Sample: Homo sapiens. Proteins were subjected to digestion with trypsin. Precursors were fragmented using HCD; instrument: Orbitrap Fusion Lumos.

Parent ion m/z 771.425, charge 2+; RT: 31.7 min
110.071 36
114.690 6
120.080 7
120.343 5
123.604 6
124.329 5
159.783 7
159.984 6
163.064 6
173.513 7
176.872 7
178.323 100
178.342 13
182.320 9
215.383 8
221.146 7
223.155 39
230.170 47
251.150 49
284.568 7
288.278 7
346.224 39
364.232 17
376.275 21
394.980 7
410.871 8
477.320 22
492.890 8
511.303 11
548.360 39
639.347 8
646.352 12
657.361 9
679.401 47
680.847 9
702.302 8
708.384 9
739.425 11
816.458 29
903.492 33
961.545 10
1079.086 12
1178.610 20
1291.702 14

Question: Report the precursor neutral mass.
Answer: 1540.835 Da; that is (m/z − 1.00728) times 2.

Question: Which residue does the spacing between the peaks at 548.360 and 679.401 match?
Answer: The distance between the peaks is 131.041, which fits the residue mass of methionine (M), 131.040.

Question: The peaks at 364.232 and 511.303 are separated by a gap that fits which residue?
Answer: Gap 147.071: phenylalanine (F), residue mass 147.068.

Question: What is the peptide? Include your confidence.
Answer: HLLFQSHMATK[+229.1629] (0.99)

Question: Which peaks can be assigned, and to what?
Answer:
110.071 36 [H immonium]
114.690 6 [?]
120.080 7 [F immonium]
120.343 5 [?]
123.604 6 [?]
124.329 5 [?]
159.783 7 [?]
159.984 6 [?]
163.064 6 [?]
173.513 7 [?]
176.872 7 [?]
178.323 100 [?]
178.342 13 [?]
182.320 9 [?]
215.383 8 [?]
221.146 7 [?]
223.155 39 [a2]
230.170 47 [intact tag]
251.150 49 [b2]
284.568 7 [?]
288.278 7 [?]
346.224 39 [b3-18]
364.232 17 [b3]
376.275 21 [y1]
394.980 7 [?]
410.871 8 [?]
477.320 22 [y2]
492.890 8 [?]
511.303 11 [b4]
548.360 39 [y3]
639.347 8 [?]
646.352 12 [y9^2+]
657.361 9 [?]
679.401 47 [y4]
680.847 9 [?]
702.302 8 [?]
708.384 9 [b6-18]
739.425 11 [?]
816.458 29 [y5]
903.492 33 [y6]
961.545 10 [?]
1079.086 12 [?]
1178.610 20 [y8]
1291.702 14 [y9]